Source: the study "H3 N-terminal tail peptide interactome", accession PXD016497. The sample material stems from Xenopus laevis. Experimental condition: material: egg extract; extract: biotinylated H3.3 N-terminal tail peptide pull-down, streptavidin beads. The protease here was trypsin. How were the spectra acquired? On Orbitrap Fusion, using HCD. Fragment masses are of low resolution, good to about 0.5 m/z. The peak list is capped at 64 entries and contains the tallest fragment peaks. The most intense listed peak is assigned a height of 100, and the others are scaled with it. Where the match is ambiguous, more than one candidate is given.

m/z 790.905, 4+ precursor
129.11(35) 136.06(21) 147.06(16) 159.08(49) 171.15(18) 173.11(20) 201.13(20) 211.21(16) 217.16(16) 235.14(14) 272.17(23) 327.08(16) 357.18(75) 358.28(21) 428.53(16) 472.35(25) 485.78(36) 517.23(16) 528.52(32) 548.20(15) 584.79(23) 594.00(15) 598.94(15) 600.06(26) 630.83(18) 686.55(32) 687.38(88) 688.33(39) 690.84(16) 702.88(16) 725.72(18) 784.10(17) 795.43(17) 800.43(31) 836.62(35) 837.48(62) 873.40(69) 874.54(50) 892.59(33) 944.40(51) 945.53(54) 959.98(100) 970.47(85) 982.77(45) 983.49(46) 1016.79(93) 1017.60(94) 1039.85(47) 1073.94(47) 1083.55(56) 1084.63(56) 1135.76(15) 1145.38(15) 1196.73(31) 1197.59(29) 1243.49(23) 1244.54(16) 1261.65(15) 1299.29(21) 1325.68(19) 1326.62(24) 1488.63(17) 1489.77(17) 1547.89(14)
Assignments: 147.06 is y1 +K; 357.18 is y3 +PL; 472.35 is y4 +D; 687.38 is y6 +SQ; 873.40 is y7 +W; 944.40 is y8 +A; 1243.49 is y11 +DIA; 686.55 is y12^2+ +K; 983.49 is y17^2+; 1039.85 is y18^2+ +I; 1261.65 is y22^2+; 171.15 is b2 +LG; 970.47 is b9; 485.78 is b9^2+; 1083.55 is b10 +L; 1196.73 is b11 +I; 598.94 is b11^2+; 1325.68 is b12 +E; 1488.63 is b13 +Y; 959.98 is b17^2+; 1073.94 is b19^2+ +DI; 129.11 is y1-H2O; 1135.76 is b21-H2O^2+; 1016.79 is y27^3+ or b18^2+; 136.06 is Y immonium; 159.08 is W immonium; 358.28 is y3 iso1; 688.33 is y6 iso1; 1197.59 is b11 iso1; 1244.54 is y11 iso1; 1489.77 is b13 iso1
Proposed sequence: LGNPTRSEDLIEYGPFKDIAAWSQDPLK [0.99]
Elemental formula: C143H218N36O45
Calculated mass: 3159.5877 Da
Explained intensity: 58%
Precursor neutral mass: 3159.591 Da